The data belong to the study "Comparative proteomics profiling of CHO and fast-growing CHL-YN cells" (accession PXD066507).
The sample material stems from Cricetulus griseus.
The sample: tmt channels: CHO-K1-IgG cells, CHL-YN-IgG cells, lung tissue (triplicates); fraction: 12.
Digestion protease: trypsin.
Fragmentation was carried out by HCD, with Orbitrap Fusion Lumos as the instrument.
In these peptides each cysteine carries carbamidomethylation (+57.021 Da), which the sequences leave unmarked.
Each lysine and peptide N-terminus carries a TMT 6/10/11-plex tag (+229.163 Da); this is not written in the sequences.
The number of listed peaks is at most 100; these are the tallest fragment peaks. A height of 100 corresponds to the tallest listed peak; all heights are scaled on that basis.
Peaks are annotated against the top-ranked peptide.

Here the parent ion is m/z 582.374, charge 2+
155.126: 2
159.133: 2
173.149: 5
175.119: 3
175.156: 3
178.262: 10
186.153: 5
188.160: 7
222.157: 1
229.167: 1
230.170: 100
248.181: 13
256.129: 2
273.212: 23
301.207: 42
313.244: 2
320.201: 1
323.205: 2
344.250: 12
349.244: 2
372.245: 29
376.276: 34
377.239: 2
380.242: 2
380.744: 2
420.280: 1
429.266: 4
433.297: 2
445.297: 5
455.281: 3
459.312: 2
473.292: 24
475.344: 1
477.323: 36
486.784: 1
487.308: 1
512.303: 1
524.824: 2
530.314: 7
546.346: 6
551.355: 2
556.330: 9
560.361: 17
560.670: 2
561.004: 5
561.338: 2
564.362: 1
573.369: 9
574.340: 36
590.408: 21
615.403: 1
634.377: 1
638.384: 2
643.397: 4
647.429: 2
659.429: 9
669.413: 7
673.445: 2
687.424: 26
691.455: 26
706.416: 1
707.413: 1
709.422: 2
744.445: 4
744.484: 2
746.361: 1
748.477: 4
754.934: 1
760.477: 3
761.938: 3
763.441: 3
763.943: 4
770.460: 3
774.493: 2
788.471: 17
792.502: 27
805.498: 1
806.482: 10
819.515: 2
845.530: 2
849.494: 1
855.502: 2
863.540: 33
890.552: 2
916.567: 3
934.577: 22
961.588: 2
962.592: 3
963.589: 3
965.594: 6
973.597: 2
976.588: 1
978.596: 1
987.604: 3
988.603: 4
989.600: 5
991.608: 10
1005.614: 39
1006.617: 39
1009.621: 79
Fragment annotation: y(1) +K at 376.276, y(2) +T at 477.323, y(3) +L at 590.408, y(4) +T at 691.455, y(5) +T at 792.502, y(6) +A at 863.540, b(1) +A at 301.207, b(2) +A at 372.245, b(3) +T at 473.292, b(4) +T at 574.340, b(5) +L at 687.424, b(6) +T at 788.471, y(2)-H2O at 459.312, y(4)-H2O at 673.445, y(5)-H2O at 774.493, y(6)-H2O at 845.530, b(3)-H2O at 455.281, b(4)-H2O at 556.330, b(5)-H2O at 669.413, b(6)-H2O at 770.460, a(1) at 273.212, a(2) at 344.250, a(3) at 445.297, a(4) at 546.346, a(5) at 659.429, a(6) at 760.477, precursor-H2O++ at 573.369, tag ion at 230.170
Putative IDs:
- AATTLTK: 99%
PTMs: only the fixed ones | Chemical formula: C46[13C]8H96N10[15N]2O15 | Protein: Condensin complex subunit 2 (Ncaph, A0A9J7JTW2) | Position in protein: 482-488 | Species: Cricetulus griseus | Neutral mass: 1162.733 Da